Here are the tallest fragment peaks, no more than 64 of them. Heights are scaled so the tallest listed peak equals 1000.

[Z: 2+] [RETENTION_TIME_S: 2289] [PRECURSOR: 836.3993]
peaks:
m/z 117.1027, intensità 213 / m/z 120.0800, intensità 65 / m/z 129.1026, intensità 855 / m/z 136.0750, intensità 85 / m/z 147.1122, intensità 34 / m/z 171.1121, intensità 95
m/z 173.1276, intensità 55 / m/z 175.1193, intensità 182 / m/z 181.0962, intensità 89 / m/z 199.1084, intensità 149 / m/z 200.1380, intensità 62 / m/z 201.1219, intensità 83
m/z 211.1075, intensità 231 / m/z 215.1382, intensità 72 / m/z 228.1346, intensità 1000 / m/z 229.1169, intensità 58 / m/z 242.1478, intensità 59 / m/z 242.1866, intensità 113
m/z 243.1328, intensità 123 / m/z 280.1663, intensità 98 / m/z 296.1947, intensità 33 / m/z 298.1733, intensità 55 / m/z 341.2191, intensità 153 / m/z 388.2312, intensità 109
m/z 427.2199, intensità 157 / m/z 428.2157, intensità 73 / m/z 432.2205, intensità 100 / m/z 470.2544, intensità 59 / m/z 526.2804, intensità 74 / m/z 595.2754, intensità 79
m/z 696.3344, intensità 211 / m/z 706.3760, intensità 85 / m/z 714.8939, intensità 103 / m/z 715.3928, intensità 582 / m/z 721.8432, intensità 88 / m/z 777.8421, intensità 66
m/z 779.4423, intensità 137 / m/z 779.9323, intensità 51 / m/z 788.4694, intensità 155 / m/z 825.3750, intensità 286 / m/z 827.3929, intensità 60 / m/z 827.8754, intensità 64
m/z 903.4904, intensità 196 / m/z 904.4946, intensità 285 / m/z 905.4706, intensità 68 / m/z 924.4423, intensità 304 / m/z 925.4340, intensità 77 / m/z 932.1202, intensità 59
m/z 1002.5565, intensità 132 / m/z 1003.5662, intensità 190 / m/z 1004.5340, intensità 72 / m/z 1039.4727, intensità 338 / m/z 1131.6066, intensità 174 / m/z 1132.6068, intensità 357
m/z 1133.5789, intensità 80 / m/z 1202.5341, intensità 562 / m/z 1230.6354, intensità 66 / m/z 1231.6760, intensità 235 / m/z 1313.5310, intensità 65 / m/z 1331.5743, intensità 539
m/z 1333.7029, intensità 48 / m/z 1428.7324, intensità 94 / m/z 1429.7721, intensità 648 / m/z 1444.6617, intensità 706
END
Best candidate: VQIEYDVETYGAER 99%
Chemical formula: C73H110N18O27
Calculated monoisotopic mass: 1670.7788 Da
Precursor error: +3.1 ppm
Intensity explained: 44%
Cleavages seen: 9 of 13
Observed mass: 1670.784 Da
Stretches of unproven order: V1-Q2, T9-Y10, G11-E13
Assigned peaks: 228.1346 is b2, 1444.6617 is y12, 1202.5341 is y10, 1331.5743 is y11, 1039.4727 is y9, 924.4423 is y8, 825.3750 is y7, 211.1075 is b2-NH3, 696.3344 is y6, 175.1193 is y1, 341.2191 is b3, 243.1328 is int IE, 432.2205 is y4, 136.0750 is immonium Y, 201.1219 is int VE-CO, 215.1382 is int IE-CO, 200.1380 is a2, 827.3929 is precursor-H2O++, 242.1478 is int QI, 229.1169 is int VE
Probably co-isolated: LKPTVEVDSSLIGGVR (2+, m/z 835.48): 242.1866 is b2, 388.2312 is y4, 788.4694 is y8, 903.4904 is y9, 1002.5565 is y10, 1131.6066 is y11

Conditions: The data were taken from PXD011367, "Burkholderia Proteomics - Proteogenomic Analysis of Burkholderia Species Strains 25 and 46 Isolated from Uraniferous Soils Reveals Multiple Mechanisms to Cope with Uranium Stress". Species: Burkholderia sp. H5.7(2011). Sample conditions: strain: SRS-46; genome: SAMN08567954; material: cells; treatment: uranyl nitrate; dose: 1000 µM uranium; time: 1 day; medium: 4 M medium with 0.04% yeast extract. Proteolytic enzyme: trypsin. Acquisition instrument: Q Exactive.